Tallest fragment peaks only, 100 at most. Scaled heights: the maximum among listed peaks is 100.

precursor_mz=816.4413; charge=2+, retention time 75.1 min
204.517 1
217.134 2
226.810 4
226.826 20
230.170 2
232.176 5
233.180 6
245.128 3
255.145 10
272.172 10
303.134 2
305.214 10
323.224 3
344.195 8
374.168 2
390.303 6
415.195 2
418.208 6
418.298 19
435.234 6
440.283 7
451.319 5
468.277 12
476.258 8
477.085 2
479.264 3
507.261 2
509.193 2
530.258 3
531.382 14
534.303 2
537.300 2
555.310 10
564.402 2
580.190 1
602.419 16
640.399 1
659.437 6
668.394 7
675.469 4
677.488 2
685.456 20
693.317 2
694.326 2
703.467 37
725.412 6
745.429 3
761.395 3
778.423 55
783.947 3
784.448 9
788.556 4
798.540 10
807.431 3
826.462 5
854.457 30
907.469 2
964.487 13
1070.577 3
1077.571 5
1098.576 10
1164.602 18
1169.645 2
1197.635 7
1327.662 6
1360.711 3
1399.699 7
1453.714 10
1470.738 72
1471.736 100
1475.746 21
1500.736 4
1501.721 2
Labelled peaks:
778.423,y(6)
854.457,b(5)
1164.602,y(10)
964.487,y(8)
468.277,b(1)
305.214,tag ion
555.310,b(2)
255.145,y(2)-NH3
1098.576,b(7)
272.172,y(2)
344.195,int PFV
440.283,a(1)
668.394,b(3)
1197.635,b(8)
418.208,y(3)-NH3
725.412,b(4)
435.234,y(3)
826.462,a(5)
1077.571,y(9)
1360.711,b(9)
761.395,y(6)-NH3
807.431,precursor-H2O(2+)
1070.577,a(7)
1169.645,a(8)
534.303,y(4)
507.261,int PFVY
537.300,b(2)-H2O
907.469,y(7)
374.168,int Q[Deamidated]PF
640.399,a(3)
Top candidate: [TMTpro]-YSIGQ[Deamidated]PFVYPR (confidence 99%)
PTMs: a TMTpro tag on the N-terminus and deamidation on Q5 | Chemical formula: C72[13C]7H115N15[15N]2O20 | Explained intensity: 36% | Bonds covered: 8 of 10 | Measured neutral mass: 1630.868 Da | Order taken from the database: P6-F7, P10-R11

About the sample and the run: Digestion of the proteins employed trypsin. The mass spectrometer used for acquisition was Orbitrap Fusion Lumos.